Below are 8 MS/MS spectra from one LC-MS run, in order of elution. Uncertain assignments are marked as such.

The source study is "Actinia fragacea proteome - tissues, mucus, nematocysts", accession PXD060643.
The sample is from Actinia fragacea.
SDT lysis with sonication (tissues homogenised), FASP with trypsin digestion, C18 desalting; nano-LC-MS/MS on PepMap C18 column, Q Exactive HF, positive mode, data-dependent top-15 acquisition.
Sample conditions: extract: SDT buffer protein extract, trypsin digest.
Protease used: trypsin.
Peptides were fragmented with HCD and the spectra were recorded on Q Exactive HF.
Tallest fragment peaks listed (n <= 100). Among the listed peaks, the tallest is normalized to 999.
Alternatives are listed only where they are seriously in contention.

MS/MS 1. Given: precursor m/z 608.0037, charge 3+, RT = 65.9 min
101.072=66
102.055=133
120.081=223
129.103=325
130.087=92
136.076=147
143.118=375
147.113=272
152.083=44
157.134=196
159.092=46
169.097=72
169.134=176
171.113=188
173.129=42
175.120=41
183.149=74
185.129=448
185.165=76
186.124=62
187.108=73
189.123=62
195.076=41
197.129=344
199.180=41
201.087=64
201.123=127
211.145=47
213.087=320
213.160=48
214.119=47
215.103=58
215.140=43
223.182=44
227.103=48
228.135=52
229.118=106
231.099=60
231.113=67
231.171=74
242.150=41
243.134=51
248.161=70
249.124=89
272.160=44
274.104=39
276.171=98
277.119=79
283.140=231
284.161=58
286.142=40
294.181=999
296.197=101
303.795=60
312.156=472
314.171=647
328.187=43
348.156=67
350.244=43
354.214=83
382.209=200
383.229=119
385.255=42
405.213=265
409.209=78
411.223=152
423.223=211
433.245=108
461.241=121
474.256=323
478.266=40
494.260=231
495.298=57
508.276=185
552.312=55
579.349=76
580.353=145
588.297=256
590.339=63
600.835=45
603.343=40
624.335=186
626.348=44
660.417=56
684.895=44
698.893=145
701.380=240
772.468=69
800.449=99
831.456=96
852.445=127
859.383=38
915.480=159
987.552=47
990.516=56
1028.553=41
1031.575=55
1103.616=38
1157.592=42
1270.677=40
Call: AVPANVLEIDVINPETK (99%)
Molecular formula: C81H136N20O27
Theoretical neutral mass: 1820.9884 Da
Specificity: one end was not made by the enzyme
Peak identities: E immonium = 102.055 | y1-H2O = 129.103 | y1-NH3 = 130.087 | a2 = 143.118 | y1 = 147.113 | b2 = 171.113 | y4-NH3++ = 229.118 | y2 = 248.161 | y5-NH3++ = 286.142 | y4 = 474.256 | b6 = 552.312 | y5 = 588.297 | y6 = 701.380 | y7 = 800.449 | y8 = 915.480 | y9 = 1028.553 | b11-H2O = 1103.616 | y10 = 1157.592 | y11 = 1270.677

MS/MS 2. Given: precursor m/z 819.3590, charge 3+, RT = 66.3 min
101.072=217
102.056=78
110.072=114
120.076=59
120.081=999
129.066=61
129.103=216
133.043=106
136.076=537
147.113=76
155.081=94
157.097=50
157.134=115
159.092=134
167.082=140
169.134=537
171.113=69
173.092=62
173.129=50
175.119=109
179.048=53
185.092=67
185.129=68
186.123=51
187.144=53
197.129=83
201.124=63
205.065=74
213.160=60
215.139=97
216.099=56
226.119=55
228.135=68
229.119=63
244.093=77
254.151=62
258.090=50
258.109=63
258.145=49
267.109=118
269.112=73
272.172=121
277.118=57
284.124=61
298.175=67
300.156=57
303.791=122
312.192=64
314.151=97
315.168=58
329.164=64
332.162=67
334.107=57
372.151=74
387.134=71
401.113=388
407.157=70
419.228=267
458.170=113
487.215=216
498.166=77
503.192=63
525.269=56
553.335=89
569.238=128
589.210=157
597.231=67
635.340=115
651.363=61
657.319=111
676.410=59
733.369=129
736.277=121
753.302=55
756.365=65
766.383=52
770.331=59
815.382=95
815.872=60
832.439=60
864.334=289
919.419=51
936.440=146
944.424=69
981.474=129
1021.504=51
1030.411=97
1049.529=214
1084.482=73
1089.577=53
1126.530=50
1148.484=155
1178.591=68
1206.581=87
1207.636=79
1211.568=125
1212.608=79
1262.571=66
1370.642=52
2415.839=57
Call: C(+57.02)PEAMFQPSFLGM(+15.99)ESAGIHETT (99%)
Molecular formula: C105H158N26O36S3
Theoretical neutral mass: 2455.0494 Da
Specificity: one end was not made by the enzyme
Peak identities: Q immonium = 101.072 | y1-H2O = 102.056 | H immonium = 110.072 | F immonium = 120.081 | a1 = 133.043 | int. SAG = 216.099 | b2 = 258.090 | int. PSF-H2O = 314.151 | y6++ = 329.164 | int. PSF = 332.162 | int. GM(+15.99)E = 334.107 | b3 = 387.134 | b4 = 458.170 | y4 = 487.215 | b5 = 589.210 | y6 = 657.319 | b6 = 736.277 | y8 = 815.382 | b7 = 864.334 | y9 = 944.424 | b9-H2O = 1030.411 | y11-CH4SO = 1084.482 | y11 = 1148.484

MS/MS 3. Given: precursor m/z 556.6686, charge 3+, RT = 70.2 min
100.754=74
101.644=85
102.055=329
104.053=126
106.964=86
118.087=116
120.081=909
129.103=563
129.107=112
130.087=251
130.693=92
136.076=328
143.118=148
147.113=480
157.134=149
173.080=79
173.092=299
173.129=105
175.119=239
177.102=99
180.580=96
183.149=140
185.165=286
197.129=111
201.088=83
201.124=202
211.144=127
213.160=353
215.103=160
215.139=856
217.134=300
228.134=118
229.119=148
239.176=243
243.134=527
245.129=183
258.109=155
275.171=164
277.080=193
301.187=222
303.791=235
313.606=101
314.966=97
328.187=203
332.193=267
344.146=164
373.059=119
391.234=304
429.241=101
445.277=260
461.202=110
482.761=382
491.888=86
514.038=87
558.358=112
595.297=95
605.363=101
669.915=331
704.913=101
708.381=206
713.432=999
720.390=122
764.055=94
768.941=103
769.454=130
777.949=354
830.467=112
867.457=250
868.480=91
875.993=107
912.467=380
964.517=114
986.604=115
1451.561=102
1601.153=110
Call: LESPVRPFLAILGGAK (99%)
Molecular formula: C78H130N20O20
Theoretical neutral mass: 1666.9770 Da
Specificity: one end was not made by the enzyme
Peak identities: E immonium = 102.055 | F immonium = 120.081 | y1-H2O = 129.103 | y1-NH3 = 130.087 | y1 = 147.113 | y2-NH3 = 201.124 | a2 = 215.139 | int. LGG = 228.134 | b2 = 243.134 | y3 = 275.171 | y4 = 332.193 | y5 = 445.277 | y6 = 558.358 | y13++ = 669.915 | y14-NH3++ = 704.913 | y14++ = 713.432 | y15-H2O++ = 768.941 | y15++ = 777.949 | y10 = 986.604

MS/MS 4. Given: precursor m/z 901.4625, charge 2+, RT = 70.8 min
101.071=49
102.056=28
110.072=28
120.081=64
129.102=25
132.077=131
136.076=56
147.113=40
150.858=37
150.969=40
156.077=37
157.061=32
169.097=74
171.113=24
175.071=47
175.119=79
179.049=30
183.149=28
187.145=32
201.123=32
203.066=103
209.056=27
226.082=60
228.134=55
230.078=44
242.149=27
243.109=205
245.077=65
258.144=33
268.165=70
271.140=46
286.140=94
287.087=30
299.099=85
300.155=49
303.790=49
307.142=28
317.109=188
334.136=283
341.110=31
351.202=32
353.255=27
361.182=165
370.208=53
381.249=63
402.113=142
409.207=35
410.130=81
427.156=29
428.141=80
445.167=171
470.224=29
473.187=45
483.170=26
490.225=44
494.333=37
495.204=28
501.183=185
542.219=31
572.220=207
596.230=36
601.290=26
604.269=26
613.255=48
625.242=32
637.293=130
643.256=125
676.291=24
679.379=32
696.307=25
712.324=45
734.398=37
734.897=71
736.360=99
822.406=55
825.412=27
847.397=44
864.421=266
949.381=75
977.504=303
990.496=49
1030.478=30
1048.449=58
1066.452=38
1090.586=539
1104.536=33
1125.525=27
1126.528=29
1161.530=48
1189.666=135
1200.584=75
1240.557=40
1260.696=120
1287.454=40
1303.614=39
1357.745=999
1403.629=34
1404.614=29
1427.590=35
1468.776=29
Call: SDNQPAVLIQVFEGER (99%)
Molecular formula: C78H124N22O27
Theoretical neutral mass: 1800.9006 Da
Specificity: one end was not made by the enzyme
Peak identities: Q immonium = 101.071 | E immonium = 102.056 | F immonium = 120.081 | int. PA = 169.097 | int. AV = 171.113 | a2 = 175.071 | y1 = 175.119 | b2 = 203.066 | int. QV = 228.134 | int. DN = 230.078 | int. IQ = 242.149 | int. NQ = 243.109 | int. PAV = 268.165 | b3-H2O = 299.099 | b3 = 317.109 | y3 = 361.182 | int. PAVL = 381.249 | b4-H2O = 427.156 | b4-NH3 = 428.141 | b4 = 445.167 | y4 = 490.225 | int. PAVLI = 494.333 | b5 = 542.219 | b6-NH3 = 596.230 | b6 = 613.255 | y5 = 637.293 | y12++ = 679.379 | b7 = 712.324 | y13-H2O++ = 734.398 | y13-NH3++ = 734.897 | y6 = 736.360 | b8 = 825.412 | y7-NH3 = 847.397 | y7 = 864.421 | y8 = 977.504 | y9 = 1090.586 | y10 = 1189.666 | y11 = 1260.696 | y12 = 1357.745 | y13-NH3 = 1468.776

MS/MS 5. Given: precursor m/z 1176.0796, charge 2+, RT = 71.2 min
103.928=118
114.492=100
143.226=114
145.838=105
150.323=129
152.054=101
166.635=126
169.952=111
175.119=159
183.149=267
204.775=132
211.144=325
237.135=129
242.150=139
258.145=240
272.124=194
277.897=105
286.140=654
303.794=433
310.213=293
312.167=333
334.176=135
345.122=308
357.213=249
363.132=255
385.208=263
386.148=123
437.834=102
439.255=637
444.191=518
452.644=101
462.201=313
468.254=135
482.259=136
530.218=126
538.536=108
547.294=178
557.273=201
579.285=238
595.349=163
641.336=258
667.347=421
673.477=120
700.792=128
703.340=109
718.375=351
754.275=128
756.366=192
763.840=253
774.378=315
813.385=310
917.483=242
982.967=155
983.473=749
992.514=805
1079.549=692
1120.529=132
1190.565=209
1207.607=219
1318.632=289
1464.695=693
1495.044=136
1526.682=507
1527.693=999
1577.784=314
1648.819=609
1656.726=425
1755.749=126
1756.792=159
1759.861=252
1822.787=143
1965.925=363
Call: TC(+57.02)TVLQAIEQQSPDIAQGVHVG (90%)
Molecular formula: C99H163N29O35S
Theoretical neutral mass: 2350.1587 Da
Specificity: one end was not made by the enzyme
Peak identities: y3 = 312.167 | b3-H2O = 345.122 | b3 = 363.132 | b4-H2O = 444.191 | b4 = 462.201 | y5 = 468.254 | b5-H2O = 557.273 | y6-NH3 = 579.285 | y7 = 667.347 | b6 = 703.340 | b7-H2O = 756.366 | b7 = 774.378 | y10 = 992.514 | y11 = 1079.549 | y12-NH3 = 1190.565 | y12 = 1207.607 | y13-NH3 = 1318.632 | y14 = 1464.695 | y15 = 1577.784 | y16 = 1648.819 | y17-NH3 = 1759.861

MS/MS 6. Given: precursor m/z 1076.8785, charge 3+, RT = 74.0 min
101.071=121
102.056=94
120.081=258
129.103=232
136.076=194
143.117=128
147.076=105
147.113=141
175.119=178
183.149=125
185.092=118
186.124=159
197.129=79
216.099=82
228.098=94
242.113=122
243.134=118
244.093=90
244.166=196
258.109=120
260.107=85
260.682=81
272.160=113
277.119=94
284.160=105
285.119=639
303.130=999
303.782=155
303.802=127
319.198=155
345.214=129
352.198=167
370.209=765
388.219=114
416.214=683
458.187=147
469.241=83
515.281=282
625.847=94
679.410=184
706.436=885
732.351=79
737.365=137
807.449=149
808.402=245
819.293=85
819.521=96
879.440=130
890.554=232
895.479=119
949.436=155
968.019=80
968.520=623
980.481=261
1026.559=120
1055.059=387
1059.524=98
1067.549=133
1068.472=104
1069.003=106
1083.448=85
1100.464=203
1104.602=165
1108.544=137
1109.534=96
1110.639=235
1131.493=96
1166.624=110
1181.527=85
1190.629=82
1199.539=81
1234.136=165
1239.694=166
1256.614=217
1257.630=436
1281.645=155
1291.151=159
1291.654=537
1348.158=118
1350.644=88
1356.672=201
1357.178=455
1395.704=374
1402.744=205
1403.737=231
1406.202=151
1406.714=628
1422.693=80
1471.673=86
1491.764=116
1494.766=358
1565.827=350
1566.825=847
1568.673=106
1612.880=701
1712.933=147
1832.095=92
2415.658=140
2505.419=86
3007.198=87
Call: (+43.01)-TTGIVFDSGDGVSHTVPIYEGYALPHAILR (40%)
Peak identities: E immonium = 102.056 | F immonium = 120.081 | Y immonium = 136.076 | y1 = 175.119 | b2-H2O = 228.098 | int. TGI = 272.160 | b3-H2O = 285.119 | b3 = 303.130 | a4 = 388.219 | b4 = 416.214 | b5 = 515.281 | y6 = 706.436 | y7 = 819.521 | y8 = 890.554 | y10 = 1110.639 | y11 = 1239.694 | y12 = 1402.744 | y12 13C = 1403.737 | y14 = 1612.880

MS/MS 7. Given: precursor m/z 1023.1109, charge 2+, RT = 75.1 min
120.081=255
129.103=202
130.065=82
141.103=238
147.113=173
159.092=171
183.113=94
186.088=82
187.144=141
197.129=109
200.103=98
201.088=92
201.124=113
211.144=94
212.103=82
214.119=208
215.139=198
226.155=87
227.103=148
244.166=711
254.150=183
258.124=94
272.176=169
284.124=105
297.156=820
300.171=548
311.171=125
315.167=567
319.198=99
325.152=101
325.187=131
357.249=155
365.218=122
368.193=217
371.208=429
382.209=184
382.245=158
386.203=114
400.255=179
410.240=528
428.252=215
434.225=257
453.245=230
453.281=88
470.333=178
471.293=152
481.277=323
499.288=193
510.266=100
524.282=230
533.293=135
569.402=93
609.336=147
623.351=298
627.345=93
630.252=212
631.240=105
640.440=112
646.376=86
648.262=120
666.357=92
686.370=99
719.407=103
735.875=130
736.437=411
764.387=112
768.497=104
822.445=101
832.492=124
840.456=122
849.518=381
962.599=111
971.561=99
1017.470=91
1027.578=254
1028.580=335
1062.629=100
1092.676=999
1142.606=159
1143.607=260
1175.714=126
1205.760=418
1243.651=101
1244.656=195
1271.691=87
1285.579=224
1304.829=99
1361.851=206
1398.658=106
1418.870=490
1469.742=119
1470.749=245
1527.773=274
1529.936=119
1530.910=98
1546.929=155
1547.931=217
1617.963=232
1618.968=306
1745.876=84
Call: GGVTIAQGGVLPNIQAVLLPK (99%)
Molecular formula: C93H161N25O26
Theoretical neutral mass: 2044.2045 Da
Specificity: one end was not made by the enzyme
Peak identities: y1-H2O = 129.103 | y1 = 147.113 | b3 = 214.119 | y2-H2O = 226.155 | y2 = 244.166 | b4-H2O = 297.156 | b4 = 315.167 | int. LPN = 325.187 | y3 = 357.249 | a5 = 400.255 | b5-H2O = 410.240 | b5 = 428.252 | int. PNIQ = 453.245 | y4 = 470.333 | a6 = 471.293 | b6-H2O = 481.277 | b6 = 499.288 | int. PNIQA = 524.282 | y5 = 569.402 | b7-H2O = 609.336 | int. PNIQAV = 623.351 | b7 = 627.345 | y6 = 640.440 | b8-H2O = 666.357 | y7 = 768.497 | b10-H2O = 822.445 | b10 = 840.456 | y10 = 1092.676 | y11 = 1205.760 | y12 = 1304.829 | y13 = 1361.851 | y14 = 1418.870 | y15 = 1546.929 | y15 13C = 1547.931 | y16 = 1617.963 | y16 13C = 1618.968

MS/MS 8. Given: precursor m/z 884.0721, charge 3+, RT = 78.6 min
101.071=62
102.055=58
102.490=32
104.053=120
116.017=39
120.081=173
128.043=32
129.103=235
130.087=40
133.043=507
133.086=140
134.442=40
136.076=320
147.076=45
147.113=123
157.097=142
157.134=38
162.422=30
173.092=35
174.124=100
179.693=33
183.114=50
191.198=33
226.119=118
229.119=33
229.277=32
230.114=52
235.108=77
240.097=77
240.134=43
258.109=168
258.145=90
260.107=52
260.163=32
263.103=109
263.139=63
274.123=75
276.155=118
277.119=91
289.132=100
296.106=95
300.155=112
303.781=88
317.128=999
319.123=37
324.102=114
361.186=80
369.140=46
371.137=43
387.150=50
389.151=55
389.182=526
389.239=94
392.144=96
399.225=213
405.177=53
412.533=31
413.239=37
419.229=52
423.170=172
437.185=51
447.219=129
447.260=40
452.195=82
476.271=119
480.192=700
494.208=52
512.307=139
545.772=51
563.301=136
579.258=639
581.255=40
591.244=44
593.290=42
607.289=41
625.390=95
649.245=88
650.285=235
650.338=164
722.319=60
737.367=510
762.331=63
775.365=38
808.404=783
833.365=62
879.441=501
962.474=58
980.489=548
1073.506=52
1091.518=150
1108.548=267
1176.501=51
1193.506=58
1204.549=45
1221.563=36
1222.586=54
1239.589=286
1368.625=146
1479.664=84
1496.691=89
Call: (+43.01)-LC(+57.02)YVALDFEQEMQTAASSSSLEK (90%)
Molecular formula: C112H176N28O42S2
Theoretical neutral mass: 2649.1938 Da
Peak identities: Q immonium = 101.071 | E immonium = 102.055 | M immonium = 104.053 | F immonium = 120.081 | a1 = 129.103 | y1-NH3 = 130.087 | C(cam) immonium = 133.043 | Y immonium = 136.076 | y1 = 147.113 | b1 = 157.097 | int. TA = 173.092 | int. LD = 229.119 | int. QT = 230.114 | int. DF-CO = 235.108 | int. EQ-H2O = 240.097 | int. EQ = 258.109 | y2-H2O = 258.145 | int. MQ = 260.107 | int. DF = 263.103 | int. YV = 263.139 | y2 = 276.155 | int. FE = 277.119 | a2 = 289.132 | int. C(+57.02)Y-CO = 296.106 | int. ALD = 300.155 | b2 = 317.128 | int. C(+57.02)Y = 324.102 | int. EQE-H2O = 369.140 | int. QEM-H2O = 371.137 | int. EQE = 387.150 | int. QEM = 389.151 | y3 = 389.239 | int. DFE = 392.144 | int. VALD = 399.225 | int. FEQ = 405.177 | int. C(+57.02)YV = 423.170 | int. YVAL = 447.260 | a3 = 452.195 | y4 = 476.271 | b3 = 480.192 | int. C(+57.02)YVA = 494.208 | y11-H2O++ = 545.772 | y5 = 563.301 | b4 = 579.258 | y6 = 650.338 | y7 = 737.367 | y8 = 808.404 | y9 = 879.441 | y10-H2O = 962.474 | y10 = 980.489 | y11-NH3 = 1091.518 | y11 = 1108.548 | y12 = 1239.589 | y13 = 1368.625 | y14-NH3 = 1479.664 | y14 = 1496.691